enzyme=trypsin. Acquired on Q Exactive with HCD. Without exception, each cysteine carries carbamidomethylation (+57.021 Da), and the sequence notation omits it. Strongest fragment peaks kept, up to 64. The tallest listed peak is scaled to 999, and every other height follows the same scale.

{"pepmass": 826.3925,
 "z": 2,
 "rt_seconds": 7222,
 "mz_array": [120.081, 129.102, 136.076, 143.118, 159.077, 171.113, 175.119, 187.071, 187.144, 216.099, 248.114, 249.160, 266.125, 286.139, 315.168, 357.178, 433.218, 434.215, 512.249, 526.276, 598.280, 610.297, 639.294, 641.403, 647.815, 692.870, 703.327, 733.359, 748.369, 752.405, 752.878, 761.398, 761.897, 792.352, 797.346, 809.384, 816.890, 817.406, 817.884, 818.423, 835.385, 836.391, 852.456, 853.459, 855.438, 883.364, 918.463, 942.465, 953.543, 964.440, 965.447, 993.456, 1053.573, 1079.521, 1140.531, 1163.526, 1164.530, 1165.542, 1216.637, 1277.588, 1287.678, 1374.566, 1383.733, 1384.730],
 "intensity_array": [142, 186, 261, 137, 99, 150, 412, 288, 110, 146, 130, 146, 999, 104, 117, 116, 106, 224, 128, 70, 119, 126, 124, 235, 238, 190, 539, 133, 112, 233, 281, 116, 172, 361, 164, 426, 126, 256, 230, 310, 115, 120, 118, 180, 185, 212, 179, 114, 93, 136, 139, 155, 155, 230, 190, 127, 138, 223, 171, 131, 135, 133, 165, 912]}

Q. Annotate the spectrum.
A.
y(4)	512.249
y(7)	855.438
y(8)	942.465
y(9)	1079.521
y(13)++	733.359
b(2)	187.071
b(3)	286.139
b(8)	797.346
b(10)	993.456
b(11)	1140.531
b(12)	1277.588
b(12)++	639.294
b(13)++	703.327
y(3)-H2O	357.178
y(10)-NH3	1163.526
a(2)	159.077
p-NH3++	817.884
imm. F	120.081
y(10)-NH3 isotope	1164.530

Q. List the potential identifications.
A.
* DAVDATHSPVFHQVE - 0.99

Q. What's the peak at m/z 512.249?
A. For m/z 512.249, the assignment is y(4): the last 4 residues (HQVE), charge 1+.

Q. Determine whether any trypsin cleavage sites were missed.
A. There are none.

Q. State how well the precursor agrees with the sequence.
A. Calculated m/z: 826.3892; error: +4.0 ppm.